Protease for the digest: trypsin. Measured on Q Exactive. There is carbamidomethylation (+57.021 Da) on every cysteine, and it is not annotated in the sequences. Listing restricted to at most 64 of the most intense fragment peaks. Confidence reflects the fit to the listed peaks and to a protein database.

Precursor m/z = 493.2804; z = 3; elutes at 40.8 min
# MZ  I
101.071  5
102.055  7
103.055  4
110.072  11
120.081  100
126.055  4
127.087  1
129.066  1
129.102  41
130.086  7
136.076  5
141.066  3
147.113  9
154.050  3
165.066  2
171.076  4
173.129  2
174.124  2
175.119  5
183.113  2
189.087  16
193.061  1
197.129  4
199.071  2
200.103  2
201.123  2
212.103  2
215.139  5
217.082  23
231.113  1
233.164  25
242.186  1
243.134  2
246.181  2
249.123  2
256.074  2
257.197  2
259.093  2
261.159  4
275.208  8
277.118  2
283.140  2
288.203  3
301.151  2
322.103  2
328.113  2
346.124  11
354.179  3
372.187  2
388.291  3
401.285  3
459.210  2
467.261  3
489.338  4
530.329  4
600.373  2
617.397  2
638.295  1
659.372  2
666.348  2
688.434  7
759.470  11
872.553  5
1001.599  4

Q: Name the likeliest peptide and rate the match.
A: {"FLSEELAAQTIKK": "99%"}

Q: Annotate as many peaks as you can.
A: imm Q (101.071); imm E (102.055); imm F (120.081); y1-H2O (129.102); y1-NH3 (130.086); y1 (147.113); internal-LS-CO (173.129); internal-LS-H2O (183.113); internal-SE-CO (189.087); internal-TI-H2O (197.129); internal-SE-H2O (199.071); internal-AQ (200.103); internal-LS (201.123); internal-TI (215.139); internal-SE (217.082); a2 (233.164); internal-IK (242.186); internal-EL (243.134); y2-H2O (257.197); internal-EE (259.093); b2 (261.159); y2 (275.208); internal-AQT-H2O (283.140); internal-AQT (301.151); internal-SEE-H2O (328.113); internal-SEE (346.124); internal-AAQT (372.187); y3 (388.291); internal-LSEE (459.210); y4 (489.338); y5-NH3 (600.373); y5 (617.397); y6 (688.434); y7 (759.470); y8 (872.553); y9 (1001.599)

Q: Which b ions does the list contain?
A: b2.

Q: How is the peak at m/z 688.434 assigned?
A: m/z 688.434 corresponds to y6, i.e. the last 6 residues (AQTIKK), charge 1+.